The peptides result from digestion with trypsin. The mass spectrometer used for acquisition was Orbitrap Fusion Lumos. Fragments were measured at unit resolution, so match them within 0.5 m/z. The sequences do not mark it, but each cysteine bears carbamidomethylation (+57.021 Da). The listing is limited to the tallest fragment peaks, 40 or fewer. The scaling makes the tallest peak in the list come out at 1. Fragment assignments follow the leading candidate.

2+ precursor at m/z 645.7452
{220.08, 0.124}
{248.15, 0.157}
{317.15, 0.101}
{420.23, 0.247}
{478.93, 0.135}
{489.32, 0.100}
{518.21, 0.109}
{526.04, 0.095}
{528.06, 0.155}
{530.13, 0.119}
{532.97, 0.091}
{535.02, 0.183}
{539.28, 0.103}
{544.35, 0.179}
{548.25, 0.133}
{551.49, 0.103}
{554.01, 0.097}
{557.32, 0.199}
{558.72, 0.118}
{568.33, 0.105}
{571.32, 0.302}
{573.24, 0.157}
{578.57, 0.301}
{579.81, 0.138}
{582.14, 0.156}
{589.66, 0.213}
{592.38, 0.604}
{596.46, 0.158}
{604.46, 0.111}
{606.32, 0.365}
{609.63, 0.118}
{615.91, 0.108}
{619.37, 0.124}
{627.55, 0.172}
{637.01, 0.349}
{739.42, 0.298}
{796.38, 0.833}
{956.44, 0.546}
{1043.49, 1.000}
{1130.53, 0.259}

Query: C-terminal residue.
Arginine, symbol R.

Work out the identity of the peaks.
420.23 [y_4], 592.38 [y_6 +GD], 739.42 [y_7 +F], 796.38 [y_8 +G], 956.44 [y_9 +C], 478.93 [y_9^2], 1043.49 [y_10 +S], 1130.53 [y_11 +S], 248.15 [b_2 +CS], 518.21 [y_5-17], 317.15 [b_3-18], 220.08 [a_2], 637.01 [prec-18^2]

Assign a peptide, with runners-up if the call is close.
CSSCGFGDSASR, probability 99%

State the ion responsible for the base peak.
Assignment for m/z 1043.49: y_10, i.e. the last 10 residues (SCGFGDSASR), charge 1+.

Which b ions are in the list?
b2.

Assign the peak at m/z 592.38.
That peak, m/z 592.38, is y_6: the last 6 residues (GDSASR), charge 1+.

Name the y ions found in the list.
y4, y6, y7, y8, y9, y10 and y11.